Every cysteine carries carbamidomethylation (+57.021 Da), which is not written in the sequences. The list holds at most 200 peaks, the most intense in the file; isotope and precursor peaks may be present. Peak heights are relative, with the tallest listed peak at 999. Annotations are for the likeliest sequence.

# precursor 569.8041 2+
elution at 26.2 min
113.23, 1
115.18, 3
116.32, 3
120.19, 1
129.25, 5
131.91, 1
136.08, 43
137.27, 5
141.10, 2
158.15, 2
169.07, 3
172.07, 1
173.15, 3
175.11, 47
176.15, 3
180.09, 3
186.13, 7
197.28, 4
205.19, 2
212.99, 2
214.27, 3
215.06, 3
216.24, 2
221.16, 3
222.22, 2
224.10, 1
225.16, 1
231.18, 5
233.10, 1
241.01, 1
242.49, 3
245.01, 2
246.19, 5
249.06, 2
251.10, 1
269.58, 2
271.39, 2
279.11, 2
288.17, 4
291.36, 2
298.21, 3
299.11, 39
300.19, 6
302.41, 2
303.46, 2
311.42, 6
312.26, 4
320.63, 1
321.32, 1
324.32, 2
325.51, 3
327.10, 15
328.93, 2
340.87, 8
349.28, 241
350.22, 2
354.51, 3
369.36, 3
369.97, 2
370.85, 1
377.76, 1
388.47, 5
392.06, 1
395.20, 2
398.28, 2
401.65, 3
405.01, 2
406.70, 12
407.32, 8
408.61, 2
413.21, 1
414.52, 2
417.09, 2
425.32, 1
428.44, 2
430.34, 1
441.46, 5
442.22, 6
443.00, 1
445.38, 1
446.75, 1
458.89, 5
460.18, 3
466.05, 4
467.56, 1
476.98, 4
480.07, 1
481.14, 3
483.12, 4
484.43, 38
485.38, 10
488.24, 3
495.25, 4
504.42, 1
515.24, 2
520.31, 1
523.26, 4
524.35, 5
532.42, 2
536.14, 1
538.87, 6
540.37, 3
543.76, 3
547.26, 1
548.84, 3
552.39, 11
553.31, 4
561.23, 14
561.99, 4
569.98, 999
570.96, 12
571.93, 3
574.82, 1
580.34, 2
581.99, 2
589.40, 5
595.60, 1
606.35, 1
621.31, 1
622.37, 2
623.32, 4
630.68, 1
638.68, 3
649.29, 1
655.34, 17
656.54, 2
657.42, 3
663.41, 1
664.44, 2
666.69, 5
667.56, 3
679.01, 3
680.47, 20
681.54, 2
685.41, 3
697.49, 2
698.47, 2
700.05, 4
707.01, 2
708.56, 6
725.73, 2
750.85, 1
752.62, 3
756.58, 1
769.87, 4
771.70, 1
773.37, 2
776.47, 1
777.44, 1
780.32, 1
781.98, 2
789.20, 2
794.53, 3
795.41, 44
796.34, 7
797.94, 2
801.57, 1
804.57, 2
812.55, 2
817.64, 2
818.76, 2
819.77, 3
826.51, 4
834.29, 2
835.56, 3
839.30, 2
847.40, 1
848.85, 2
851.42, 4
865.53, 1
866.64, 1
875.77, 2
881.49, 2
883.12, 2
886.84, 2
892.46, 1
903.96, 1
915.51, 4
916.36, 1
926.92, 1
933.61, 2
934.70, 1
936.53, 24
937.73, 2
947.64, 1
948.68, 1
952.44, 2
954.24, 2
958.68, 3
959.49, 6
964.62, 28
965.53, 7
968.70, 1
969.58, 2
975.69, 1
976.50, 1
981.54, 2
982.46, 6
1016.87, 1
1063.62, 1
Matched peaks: 175.11 (y1); 299.11 (a2); 327.10 (b2); 349.28 (y6^2); 406.70 (y7^2); 442.22 (b3); 484.43 (y4); 485.38 (y4 13C); 655.34 (b5); 680.47 (y6-NH3); 681.54 (y6-NH3 13C); 795.41 (y7-NH3); 796.34 (y7-NH3 13C); 936.53 (a8); 964.62 (b8); 965.53 (b8 13C)
Ranking:
* YYDGRPVIR (prob. 0.99)
Mods: none | Molecular formula: C52H79N15O14 | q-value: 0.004 | From protein: Small ribosomal subunit protein uS8 (rpsH, A0A1S1PAI5) | Location: 66-74 | Species: Methylorubrum extorquens | Precursor neutral mass: 1137.594 Da

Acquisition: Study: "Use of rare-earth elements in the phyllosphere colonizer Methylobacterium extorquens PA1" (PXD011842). Species of origin: Methylorubrum extorquens PA1. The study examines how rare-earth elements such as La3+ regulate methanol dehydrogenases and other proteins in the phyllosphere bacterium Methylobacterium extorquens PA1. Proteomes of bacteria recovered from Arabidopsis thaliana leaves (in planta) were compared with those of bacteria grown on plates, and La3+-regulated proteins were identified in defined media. The digesting enzyme was trypsin. Peptides were fragmented with HCD and the spectra were recorded on Orbitrap Fusion. Fragment tolerance: 0.5 m/z.